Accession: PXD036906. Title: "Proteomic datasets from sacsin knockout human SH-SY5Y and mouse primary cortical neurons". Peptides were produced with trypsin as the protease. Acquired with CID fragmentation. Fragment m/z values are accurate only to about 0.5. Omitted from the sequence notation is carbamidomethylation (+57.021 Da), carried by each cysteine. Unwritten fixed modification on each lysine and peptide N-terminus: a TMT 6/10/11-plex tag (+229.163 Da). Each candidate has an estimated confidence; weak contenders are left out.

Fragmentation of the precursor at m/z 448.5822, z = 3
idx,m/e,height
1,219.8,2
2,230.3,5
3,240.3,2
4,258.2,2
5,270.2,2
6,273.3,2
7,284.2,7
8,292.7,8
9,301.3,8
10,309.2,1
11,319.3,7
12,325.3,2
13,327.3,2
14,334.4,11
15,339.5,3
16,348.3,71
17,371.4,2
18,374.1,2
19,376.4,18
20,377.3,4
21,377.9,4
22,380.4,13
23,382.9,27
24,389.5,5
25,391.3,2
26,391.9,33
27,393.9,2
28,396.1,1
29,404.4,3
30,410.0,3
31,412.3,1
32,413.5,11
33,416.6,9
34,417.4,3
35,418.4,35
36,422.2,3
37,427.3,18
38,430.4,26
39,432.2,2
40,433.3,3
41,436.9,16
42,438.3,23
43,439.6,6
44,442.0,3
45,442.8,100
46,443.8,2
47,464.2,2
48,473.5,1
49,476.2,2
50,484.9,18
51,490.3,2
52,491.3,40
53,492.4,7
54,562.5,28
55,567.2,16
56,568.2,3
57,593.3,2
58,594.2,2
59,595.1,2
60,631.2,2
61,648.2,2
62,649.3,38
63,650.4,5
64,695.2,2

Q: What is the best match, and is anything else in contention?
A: AHEQSADK
Estimated confidence: 99%
Other candidates: none

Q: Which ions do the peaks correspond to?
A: 284.2 (b3++); 301.3 (b1); 348.3 (b4++); 376.4 (y1); 377.3 (y1 iso1); 380.4 (y5-H2O++); 382.9 (b5-H2O++); 389.5 (y5++); 391.9 (b5++); 418.4 (b6-H2O++); 427.3 (b6++); 438.3 (b2); 442.8 (parent-H2O+++); 484.9 (b7++); 491.3 (y2); 492.4 (y2 iso1); 562.5 (y3); 567.2 (b3); 568.2 (b3 iso1)